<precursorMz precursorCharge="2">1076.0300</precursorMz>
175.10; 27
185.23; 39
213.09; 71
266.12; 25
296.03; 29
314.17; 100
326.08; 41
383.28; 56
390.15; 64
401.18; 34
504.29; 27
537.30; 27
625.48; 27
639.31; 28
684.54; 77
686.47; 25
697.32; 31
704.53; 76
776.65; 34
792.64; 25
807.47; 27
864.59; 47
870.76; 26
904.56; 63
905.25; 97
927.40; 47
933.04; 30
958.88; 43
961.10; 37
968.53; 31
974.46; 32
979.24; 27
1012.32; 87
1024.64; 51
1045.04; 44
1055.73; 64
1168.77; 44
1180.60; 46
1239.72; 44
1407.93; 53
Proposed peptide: ETLPDTSPAAIQGWFFNTR
Assignment confidence: secure
Chemical formula: C98H143N25O30 | Calculated monoisotopic mass: 2150.0433 Da | Neutral mass: 2150.045 Da | Residues the ladder does not order: E1-T2, P4-S7, P8-A9, N17-T18
Fragment matches:
175.10 y1
390.15 y3
537.30 y4
639.31 b6-H2O
684.54 y5
704.53 y12++
870.76 y6
904.56 y16++
927.40 y7
961.10 y17++
1055.73 y8
1168.77 y9
1239.72 y10
1407.93 y12

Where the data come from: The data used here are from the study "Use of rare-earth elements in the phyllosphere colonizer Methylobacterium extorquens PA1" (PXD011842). Organism(s): Methylorubrum extorquens PA1. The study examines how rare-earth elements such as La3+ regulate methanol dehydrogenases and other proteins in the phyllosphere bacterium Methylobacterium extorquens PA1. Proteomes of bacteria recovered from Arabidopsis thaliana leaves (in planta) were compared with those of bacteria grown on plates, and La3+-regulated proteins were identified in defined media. Sample details: strain: PA1; material: bacterial cells. The proteins were cleaved with trypsin. Mass spectrometer Orbitrap Fusion, fragmentation HCD. MS2 resolution: low (0.5 m/z tolerance).